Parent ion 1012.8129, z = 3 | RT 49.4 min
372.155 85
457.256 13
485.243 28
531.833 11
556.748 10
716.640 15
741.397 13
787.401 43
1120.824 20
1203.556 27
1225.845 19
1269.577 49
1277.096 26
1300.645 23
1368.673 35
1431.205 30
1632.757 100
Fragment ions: y6 787.401, y10 1269.577, y13 +TYV 1632.757, b3 +[Gln->pyro-Glu]-QM[Oxidation]L 372.155, b4 +L 485.243
Plausible peptides:
1) [Gln->pyro-Glu]-QM[Oxidation]LLFSSDQELLTYVTDEHPEWEVK - uncertain

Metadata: The sample was prepared from Arabidopsis thaliana. Proteins were digested with trypsin. Acquired on Q Exactive.